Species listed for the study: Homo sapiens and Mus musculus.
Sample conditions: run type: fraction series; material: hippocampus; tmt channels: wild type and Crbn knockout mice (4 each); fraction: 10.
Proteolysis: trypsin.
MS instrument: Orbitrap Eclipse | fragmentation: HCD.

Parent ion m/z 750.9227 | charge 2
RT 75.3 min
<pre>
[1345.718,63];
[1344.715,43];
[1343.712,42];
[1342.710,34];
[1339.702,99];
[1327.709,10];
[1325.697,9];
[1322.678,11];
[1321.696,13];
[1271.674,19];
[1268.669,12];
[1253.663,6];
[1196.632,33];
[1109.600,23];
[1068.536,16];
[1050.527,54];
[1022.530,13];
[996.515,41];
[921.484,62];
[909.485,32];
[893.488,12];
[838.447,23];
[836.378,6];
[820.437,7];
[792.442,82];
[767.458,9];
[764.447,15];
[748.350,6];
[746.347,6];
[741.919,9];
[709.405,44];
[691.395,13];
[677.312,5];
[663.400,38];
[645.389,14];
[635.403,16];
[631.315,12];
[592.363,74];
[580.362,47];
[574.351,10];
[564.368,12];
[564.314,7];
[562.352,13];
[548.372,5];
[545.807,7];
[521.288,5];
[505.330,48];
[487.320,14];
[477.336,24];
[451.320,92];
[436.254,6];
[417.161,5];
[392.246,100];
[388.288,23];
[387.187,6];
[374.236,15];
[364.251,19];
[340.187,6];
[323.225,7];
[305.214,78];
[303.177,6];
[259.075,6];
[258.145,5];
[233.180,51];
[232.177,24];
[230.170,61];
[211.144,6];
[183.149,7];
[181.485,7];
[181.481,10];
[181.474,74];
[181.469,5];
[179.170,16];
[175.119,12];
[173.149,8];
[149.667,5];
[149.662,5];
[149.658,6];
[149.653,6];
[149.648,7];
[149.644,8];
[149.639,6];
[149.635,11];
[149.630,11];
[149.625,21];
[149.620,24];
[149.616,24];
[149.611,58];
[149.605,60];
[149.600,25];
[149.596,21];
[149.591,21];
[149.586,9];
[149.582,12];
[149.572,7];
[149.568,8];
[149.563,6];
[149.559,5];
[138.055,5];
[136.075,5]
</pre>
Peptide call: [TMTpro]-SLSAQ[Deamidated]EEK[TMTpro] (confidence 99%)
PTMs: a TMTpro tag on the N-terminus, deamidation on Q5 and a TMTpro tag on K8
Chemical formula: C52[13C]14H111N11[15N]4O23
Calculated monoisotopic mass: 1499.8328 Da
Explained intensity: 46%
Precursor neutral mass: 1499.831 Da
Labelled peaks:
y(1) +K[TMTpro]: 451.320
y(2) +E: 580.362
y(3) +E: 709.405
y(4) +Q[Deamidated]: 838.447
y(5) +A: 909.485
y(6) +S: 996.515
y(7) +L: 1109.600
b(1) +[TMTpro]-S: 392.246
b(2) +L: 505.330
b(3) +S: 592.363
b(4) +A: 663.400
b(5) +Q[Deamidated]: 792.442
b(6) +E: 921.484
b(7) +E: 1050.527
y(2)-H2O: 562.352
y(3)-H2O: 691.395
y(4)-H2O: 820.437
b(2)-H2O: 487.320
b(3)-H2O: 574.351
b(4)-H2O: 645.389
a(1): 364.251
a(2): 477.336
a(3): 564.368
a(4): 635.403
a(5): 764.447
a(6): 893.488
a(7): 1022.530
precursor-H2O 2+: 741.919
int. SAQ[Deamidated]E: 417.161
intact tag: 305.214